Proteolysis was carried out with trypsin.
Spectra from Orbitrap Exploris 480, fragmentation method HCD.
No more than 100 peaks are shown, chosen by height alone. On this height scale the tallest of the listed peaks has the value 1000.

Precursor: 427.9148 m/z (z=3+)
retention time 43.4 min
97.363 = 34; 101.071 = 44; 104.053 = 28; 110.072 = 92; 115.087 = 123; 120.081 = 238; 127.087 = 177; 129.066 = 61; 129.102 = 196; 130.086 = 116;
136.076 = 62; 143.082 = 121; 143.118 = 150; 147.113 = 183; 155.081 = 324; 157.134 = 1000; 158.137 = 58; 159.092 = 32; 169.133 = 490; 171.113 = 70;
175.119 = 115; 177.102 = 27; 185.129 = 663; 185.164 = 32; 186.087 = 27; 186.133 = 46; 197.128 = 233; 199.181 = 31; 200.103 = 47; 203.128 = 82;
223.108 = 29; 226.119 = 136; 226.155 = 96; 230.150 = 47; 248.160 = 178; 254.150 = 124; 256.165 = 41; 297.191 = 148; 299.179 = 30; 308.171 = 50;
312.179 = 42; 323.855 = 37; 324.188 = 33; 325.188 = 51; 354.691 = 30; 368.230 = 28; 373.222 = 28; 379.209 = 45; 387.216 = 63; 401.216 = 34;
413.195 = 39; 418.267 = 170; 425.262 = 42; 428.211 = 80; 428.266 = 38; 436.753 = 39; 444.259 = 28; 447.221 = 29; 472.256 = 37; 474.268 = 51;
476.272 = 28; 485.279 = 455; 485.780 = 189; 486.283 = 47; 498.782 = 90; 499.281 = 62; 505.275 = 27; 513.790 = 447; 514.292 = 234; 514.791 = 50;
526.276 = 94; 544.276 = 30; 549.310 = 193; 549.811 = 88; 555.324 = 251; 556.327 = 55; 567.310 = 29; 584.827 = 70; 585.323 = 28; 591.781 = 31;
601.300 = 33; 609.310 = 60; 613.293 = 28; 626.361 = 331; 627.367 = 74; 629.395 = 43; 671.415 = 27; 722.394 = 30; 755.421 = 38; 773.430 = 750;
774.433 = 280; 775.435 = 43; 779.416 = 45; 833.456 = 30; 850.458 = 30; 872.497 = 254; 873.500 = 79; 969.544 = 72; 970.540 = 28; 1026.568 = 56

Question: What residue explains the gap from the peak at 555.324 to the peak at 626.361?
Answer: Subtraction gives 71.037, which matches the residue mass of alanine (A) (71.037).

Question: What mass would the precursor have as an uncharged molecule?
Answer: Neutral mass: 1280.723 Da; formula: (m/z − 1.00728) × 3.

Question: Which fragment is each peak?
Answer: int(AG-CO) = 101.07 | Imm-H = 110.07 | int(AA-CO) = 115.09 | Imm-F = 120.08 | int(GP-CO) = 127.09 | int(AG) = 129.07 | y1-H2O = 129.10 | y1-NH3 = 130.09 | int(AA) = 143.08 | int(GI-CO) = 143.12 | y1 = 147.11 | int(GP) = 155.08 | a2 = 157.13 | a2 M+1 = 158.14 | int(PV-CO) = 169.13 | int(GI) = 171.11 | b2 = 185.13 | b2 M+1 = 186.13 | int(PV) = 197.13 | int(AAG) = 200.10 | int(AGP) = 226.12 | y2-H2O = 230.15 | y2 = 248.16 | int(GPV) = 254.15 | b3 = 256.17 | int(HGI) = 308.17 | int(AGPV) = 325.19 | int(AHGI) = 379.21 | y7++ = 387.22 | int(GPVF) = 401.22 | int(FAHG) = 413.20 | y4 = 418.27 | y8++ = 436.75 | y9-H2O++ = 476.27 | y9++ = 485.28 | y9++ M+1 = 485.78 | y9++ M+2 = 486.28 | y10-NH3++ = 505.28 | y10++ = 513.79 | y10++ M+1 = 514.29 | y10++ M+2 = 514.79 | y11++ = 549.31 | y11++ M+1 = 549.81 | y5 = 555.32 | y5 M+1 = 556.33 | y12++ = 584.83 | y12++ M+1 = 585.32 | int(PVFAHG) = 609.31 | y6 = 626.36 | y6 M+1 = 627.37 | y7-H2O = 755.42 | y7 = 773.43 | y7 M+1 = 774.43 | y7 M+2 = 775.44 | y8 = 872.50 | y8 M+1 = 873.50 | y9 = 969.54 | y9 M+1 = 970.54 | y10 = 1026.57

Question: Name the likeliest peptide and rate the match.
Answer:
1. LAAGPVFAHGITK | secure

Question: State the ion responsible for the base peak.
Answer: Ion: a2. m/z: 157.134. Corresponds to the first 2 residues (LA), charge 1+, minus CO.

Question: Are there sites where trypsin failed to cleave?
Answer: No site was missed.